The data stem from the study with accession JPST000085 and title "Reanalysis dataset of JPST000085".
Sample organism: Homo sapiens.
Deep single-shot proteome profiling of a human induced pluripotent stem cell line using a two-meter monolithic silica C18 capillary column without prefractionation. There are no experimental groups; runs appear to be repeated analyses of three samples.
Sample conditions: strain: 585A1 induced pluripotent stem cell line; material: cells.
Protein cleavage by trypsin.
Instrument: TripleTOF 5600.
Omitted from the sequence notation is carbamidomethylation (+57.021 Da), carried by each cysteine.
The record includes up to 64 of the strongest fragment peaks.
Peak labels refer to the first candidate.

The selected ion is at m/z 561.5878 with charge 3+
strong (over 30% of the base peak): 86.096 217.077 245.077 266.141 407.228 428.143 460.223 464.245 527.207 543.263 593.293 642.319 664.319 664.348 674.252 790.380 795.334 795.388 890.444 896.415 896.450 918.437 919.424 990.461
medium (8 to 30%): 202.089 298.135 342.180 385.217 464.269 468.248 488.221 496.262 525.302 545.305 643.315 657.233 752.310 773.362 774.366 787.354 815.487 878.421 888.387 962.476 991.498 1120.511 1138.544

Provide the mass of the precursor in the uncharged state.
1681.742 Da, i.e. (m/z − 1.00728) × 3.

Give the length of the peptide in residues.
Residue count: 15.

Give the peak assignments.
407.228 → y3 +PYK
464.245 → y4 +G
593.293 → y5 +E
664.319 → y6 +A
896.415 → y8 +TM
1138.544 → y10 +EL
245.077 → b2 +DE
674.252 → b6
787.354 → b7 +L
888.387 → b8 +T
878.421 → y8-H2O
991.498 → y9-H2O
428.143 → b4-H2O
527.207 → b5-H2O
657.233 → b6-NH3
86.096 → immonium L/I

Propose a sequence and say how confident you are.
DENSVELTMAEGPYK
Certainty: firm